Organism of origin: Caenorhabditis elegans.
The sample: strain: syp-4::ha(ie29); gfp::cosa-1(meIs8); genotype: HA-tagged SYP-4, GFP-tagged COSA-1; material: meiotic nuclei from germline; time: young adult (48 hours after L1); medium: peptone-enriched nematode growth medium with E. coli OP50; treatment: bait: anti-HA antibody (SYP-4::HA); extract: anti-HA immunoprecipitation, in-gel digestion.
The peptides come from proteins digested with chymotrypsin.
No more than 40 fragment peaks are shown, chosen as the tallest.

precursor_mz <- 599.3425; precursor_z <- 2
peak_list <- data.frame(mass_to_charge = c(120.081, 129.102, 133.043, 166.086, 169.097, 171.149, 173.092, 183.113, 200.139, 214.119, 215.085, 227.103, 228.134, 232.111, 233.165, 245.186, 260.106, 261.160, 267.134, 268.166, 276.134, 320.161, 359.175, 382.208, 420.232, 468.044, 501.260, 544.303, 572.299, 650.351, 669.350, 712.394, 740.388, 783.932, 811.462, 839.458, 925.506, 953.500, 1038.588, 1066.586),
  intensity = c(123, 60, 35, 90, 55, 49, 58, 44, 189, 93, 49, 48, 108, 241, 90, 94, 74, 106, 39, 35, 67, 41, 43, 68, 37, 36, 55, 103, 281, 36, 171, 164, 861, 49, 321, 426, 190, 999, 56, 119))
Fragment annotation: 133.043: imm. C(cam), 169.097: internal-AP, 200.139: internal-NL-CO, 214.119: internal-VN, 228.134: internal-NL, 245.186: y2, 268.166: internal-PAV, 382.208: internal-PAVN, 420.232: b8^2, 501.260: b4, 544.303: a5, 572.299: b5, 669.350: b6, 712.394: a7, 740.388: b7, 811.462: a8, 839.458: b8, 925.506: a9, 953.500: b9, 1038.588: a10, 1066.586: b10
Peptide candidates: {"ARIC[Carbamidomethyl]APAVNLL": 0.99}
Theoretical neutral mass: 1196.6700 Da | Explained intensity: 77% | Backbone bonds with an ion: 7 of 10 | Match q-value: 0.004 | Organism: Caenorhabditis elegans | Observed mass: 1196.670 Da | Peptide ends: one end was not made by the enzyme | Stretches of unproven order: A1-C4